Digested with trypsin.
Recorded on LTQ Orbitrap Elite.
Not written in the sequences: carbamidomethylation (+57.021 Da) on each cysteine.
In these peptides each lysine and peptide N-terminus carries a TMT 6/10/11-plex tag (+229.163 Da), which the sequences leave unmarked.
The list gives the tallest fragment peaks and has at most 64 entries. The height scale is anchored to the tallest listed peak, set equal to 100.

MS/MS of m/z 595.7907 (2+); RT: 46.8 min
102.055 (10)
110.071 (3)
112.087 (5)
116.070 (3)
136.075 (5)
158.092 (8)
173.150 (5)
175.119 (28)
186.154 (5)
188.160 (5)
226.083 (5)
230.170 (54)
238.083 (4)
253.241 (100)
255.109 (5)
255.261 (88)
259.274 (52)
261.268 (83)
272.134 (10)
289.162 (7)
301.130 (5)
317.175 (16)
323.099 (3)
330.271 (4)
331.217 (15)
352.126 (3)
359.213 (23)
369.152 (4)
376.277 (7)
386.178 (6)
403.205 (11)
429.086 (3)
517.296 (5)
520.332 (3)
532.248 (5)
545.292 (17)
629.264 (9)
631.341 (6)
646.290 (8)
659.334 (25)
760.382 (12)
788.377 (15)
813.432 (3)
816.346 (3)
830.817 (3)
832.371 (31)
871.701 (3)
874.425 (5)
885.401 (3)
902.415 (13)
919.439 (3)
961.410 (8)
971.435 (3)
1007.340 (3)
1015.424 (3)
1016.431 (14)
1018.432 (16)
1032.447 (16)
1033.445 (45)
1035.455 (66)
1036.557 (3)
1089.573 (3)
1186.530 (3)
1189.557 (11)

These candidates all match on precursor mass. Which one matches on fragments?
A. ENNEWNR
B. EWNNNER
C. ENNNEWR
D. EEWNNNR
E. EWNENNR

E (EWNENNR). b and y ions that find a matching peak: 5 for A, 7 for B, 3 for C, 7 for D and 11 for E.

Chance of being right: 99%
Assignments: immonium E = 102.06 | immonium R-NH3 = 112.09 | y1-NH3 = 158.09 | y1 = 175.12 | cleaved tag = 230.17 | y2-NH3 = 272.13 | y2 = 289.16 | a1 = 331.22 | b1 = 359.21 | y3-NH3 = 386.18 | y3 = 403.21 | a2 = 517.30 | y4 = 532.25 | b2 = 545.29 | y5-NH3 = 629.26 | a3 = 631.34 | y5 = 646.29 | b3 = 659.33 | a4 = 760.38 | b4 = 788.38 | y6 = 832.37 | a5 = 874.43 | b5-NH3 = 885.40 | b5 = 902.42